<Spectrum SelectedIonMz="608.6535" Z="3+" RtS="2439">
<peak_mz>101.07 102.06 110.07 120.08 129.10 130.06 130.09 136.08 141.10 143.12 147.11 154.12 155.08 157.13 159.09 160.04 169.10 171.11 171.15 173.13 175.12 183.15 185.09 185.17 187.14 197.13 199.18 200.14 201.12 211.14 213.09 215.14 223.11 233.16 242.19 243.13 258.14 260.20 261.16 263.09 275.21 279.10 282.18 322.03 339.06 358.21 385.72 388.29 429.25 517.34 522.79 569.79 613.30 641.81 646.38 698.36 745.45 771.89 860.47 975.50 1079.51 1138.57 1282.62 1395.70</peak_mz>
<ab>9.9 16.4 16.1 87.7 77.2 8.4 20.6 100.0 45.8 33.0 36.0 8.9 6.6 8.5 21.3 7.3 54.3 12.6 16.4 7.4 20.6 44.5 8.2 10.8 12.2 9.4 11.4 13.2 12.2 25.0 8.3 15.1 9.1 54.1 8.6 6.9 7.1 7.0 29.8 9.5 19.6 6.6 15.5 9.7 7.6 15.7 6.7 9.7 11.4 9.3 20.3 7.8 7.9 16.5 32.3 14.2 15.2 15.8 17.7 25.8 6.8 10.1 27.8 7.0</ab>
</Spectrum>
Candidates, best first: {"APIFLGSYDDVEEIKK": "99%"}
Modifications: none
Calculated monoisotopic mass: 1822.9353 Da
Precursor mass error: +1.9 ppm
Share of listed intensity explained: 77%
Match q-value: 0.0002
Measured neutral mass: 1822.939 Da
Residues whose order the peaks leave open: A1-P2
Explained peaks:
E immonium: 102.06
F immonium: 120.08
y1-H2O: 129.10
y1-NH3: 130.09
Y immonium: 136.08
a2: 141.10
internal LG-CO: 143.12
y1: 147.11
b2: 169.10
internal LG: 171.11
internal PI-CO: 183.15
internal PI: 211.14
internal EI-CO: 215.14
internal IF-CO: 233.16
internal IK: 242.19
internal EI: 243.13
internal LGS: 258.14
internal IF: 261.16
y2: 275.21
internal YD: 279.10
b3: 282.18
internal PIF: 358.21
y3: 388.29
b4: 429.25
y4: 517.34
y9(2+): 569.79
y10(2+): 613.30
y11(2+): 641.81
y5: 646.38
y12(2+): 698.36
y6: 745.45
y13(2+): 771.89
y7: 860.47
y8: 975.50
b10: 1079.51
y9: 1138.57
y11: 1282.62
y12: 1395.70

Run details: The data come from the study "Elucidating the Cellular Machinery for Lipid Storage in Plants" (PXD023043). organism=Nicotiana benthamiana. Conditions of this sample: material: leaf GFP affinity capture eluate; extract: GFP-Trap pull-down, in-gel trypsin digest. Digested with trypsin. The mass spectrometer used for acquisition was Q Exactive.